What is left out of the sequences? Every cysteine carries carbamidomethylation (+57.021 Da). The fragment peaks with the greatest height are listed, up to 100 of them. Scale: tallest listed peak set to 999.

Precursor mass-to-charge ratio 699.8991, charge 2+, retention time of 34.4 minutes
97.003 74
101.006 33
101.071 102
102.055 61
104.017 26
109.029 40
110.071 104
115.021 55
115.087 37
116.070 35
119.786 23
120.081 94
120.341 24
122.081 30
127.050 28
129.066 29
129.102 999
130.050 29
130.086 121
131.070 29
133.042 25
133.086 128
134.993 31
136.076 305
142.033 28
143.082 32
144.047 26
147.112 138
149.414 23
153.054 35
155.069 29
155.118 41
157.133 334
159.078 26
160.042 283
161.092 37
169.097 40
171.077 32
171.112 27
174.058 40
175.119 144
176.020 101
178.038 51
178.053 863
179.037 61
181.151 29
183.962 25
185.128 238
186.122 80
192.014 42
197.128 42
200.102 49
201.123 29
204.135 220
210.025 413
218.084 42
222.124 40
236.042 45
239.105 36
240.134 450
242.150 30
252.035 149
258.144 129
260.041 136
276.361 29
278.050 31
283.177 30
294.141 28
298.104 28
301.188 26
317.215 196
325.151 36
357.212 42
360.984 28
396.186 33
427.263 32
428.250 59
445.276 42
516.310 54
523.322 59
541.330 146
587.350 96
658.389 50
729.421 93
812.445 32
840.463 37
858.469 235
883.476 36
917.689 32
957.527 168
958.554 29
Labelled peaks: 147.11 = y(1) +K, 204.14 = y(2) +G, 317.22 = y(3) +L, 445.28 = y(4) +Q, 516.31 = y(5) +A, 587.35 = y(6) +A, 658.39 = y(7) +A, 729.42 = y(8) +A, 858.47 = y(9) +E, 957.53 = y(10) +V, 185.13 = b(2) +AL, 541.33 = b(5) +EKV, 812.45 = b(8) +EAA, 883.48 = b(9) +A, 129.10 = y(1)-H2O, 130.09 = y(1)-NH3, 186.12 = y(2)-H2O, 427.26 = y(4)-H2O, 428.25 = y(4)-NH3, 840.46 = y(9)-H2O, 523.32 = b(5)-H2O, 157.13 = a(2), 357.21 = int. EKV, 101.07 = imm Q, 102.06 = imm E
First choice: ALEKVEAAAAQLGK (99%)
Modified residues: none; Elemental formula: C61H107N17O20; Precursor mass error: -3.0 ppm; Bonds covered: 11 of 13; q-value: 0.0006; Neutral mass: 1397.784 Da; Order taken from the database: A1-L2, E3-K4

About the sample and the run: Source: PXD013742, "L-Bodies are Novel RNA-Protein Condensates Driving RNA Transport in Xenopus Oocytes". In terms of species, the sample is from Xenopus laevis. Experimental condition: material: oocyte lysate, cross-linked, size-exclusion void-volume fractions; time: stage II oocyte. Enzyme used for proteolysis: trypsin. MS used: Q Exactive.